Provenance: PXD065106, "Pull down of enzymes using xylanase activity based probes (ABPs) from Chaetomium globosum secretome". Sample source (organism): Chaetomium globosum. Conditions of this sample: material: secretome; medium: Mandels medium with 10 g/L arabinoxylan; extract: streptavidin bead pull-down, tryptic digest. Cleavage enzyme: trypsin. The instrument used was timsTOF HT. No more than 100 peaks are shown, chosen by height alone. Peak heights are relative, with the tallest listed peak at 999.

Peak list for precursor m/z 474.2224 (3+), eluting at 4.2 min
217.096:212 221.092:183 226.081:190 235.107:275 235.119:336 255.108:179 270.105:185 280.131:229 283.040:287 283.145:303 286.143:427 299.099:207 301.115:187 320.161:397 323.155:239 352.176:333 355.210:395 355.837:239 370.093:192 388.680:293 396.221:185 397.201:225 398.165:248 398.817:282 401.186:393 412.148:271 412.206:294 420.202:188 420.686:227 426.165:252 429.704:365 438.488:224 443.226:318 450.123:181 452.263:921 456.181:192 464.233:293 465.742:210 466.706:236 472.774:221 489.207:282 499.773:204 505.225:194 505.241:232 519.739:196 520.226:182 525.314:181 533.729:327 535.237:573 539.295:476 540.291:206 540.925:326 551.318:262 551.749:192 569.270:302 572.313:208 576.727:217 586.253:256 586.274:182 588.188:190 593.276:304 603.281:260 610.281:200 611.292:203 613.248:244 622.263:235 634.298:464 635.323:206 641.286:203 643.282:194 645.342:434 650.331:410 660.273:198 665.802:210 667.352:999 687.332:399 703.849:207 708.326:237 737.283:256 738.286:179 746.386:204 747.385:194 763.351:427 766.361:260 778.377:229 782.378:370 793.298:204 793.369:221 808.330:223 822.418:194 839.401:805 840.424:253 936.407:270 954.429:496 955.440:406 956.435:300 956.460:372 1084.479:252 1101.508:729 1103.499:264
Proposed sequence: VGYFDGDQSPHAK
Conf.: firm, 99%
Not ruled out: nothing close
Elemental formula: C63H89N17O21 | Theoretical neutral mass: 1419.6419 Da | Bonds covered: 8 of 12 | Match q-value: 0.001 | Protein: xylan 1,4-beta-xylosidase (CHGG_03787, Q2H359) | Location: 324-336 | Observed mass: 1419.645 Da
Identified fragments: 301.115 int. GDQ, 320.161 b3, 355.210 y3, 420.202 y8²⁺, 426.165 int. YFD, 452.263 y4, 539.295 y5, 650.331 y6-NH3, 667.352 y6, 782.378 y7, 839.401 y8, 954.429 y9, 955.440 y9 isotope, 956.435 y9 2nd isotope, 1084.479 y10-NH3, 1101.508 y10